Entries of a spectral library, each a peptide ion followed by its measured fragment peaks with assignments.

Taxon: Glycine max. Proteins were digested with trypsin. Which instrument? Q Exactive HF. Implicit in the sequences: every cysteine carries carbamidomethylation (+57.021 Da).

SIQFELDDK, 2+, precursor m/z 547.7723
84.045 100 Imm-E-H2O
84.081 52 Imm-K-NH3
86.097 355 Imm-L/I
87.056 39
101.071 194 Imm-Q
102.055 63 Imm-E
105.066 19
110.072 14
120.081 54 Imm-F
128.107 37
129.102 67 y1-H2O
130.086 27 y1-NH3
136.076 65
147.113 87 y1
173.128 999 a2
175.119 17
199.180 22
201.123 152 b2
215.139 15
225.123 19
226.119 22
230.128 22
231.113 98
244.128 17 y2-H2O
245.111 12 y2-NH3
248.139 22 int QF-CO
249.123 23 int FE-CO
258.123 28
259.107 38 int FE-H2O
262.140 244 y2
276.134 23 int QF
277.118 52 int FE
329.183 37 b3
340.151 19
344.144 16 int LDD
359.155 17 y3-H2O
377.166 119 y3
387.163 25 int QFE-H2O
388.149 46
405.175 33 int QFE
438.707 38 y7-H2O++
490.250 114 y4
500.246 19
503.292 17
601.283 42 y5-H2O
615.278 42
619.293 65 y5
620.285 17
730.301 23
732.419 28
766.361 105 y6
866.442 16
876.411 37 y7-H2O
877.395 118 y7-NH3
894.419 48 y7
Assignment confidence: very strong, 99%

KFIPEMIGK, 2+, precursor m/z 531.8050
84.045 150 Imm-E-H2O
84.081 994 Imm-K-NH3
86.097 999 Imm-L/I
88.040 61
101.108 79 a1
102.055 200 Imm-E
104.053 83 Imm-M
110.072 110
115.087 103
120.081 206 Imm-F
127.087 342
129.102 842 y1-H2O
130.086 122 y1-NH3
136.076 329
143.118 141
147.113 208 y1
155.082 79
169.097 62
170.092 90
171.076 99
171.113 167
173.129 64
175.090 181
175.119 235
183.113 86
185.165 79
186.124 251 y2-H2O
197.128 213
197.165 109
198.087 210
201.123 165
204.135 181 y2
212.103 155
214.119 75
215.139 127
219.080 163
225.123 89
227.102 212
231.149 87
247.074 114
259.145 66 b2-NH3
270.182 68
288.203 70
317.218 98 y3
349.171 86
358.143 277 int PEM
359.241 81
371.244 127 b3-H2O
389.254 87 b3
448.258 85 y4
458.308 96
471.226 98 int IPEM
603.346 72
649.370 78
674.353 322 y6
699.410 69
702.406 67
703.395 154
746.383 63 b6
763.415 91
787.434 69 y7
796.468 137
822.446 111
860.469 84
Assignment confidence: very strong, 99%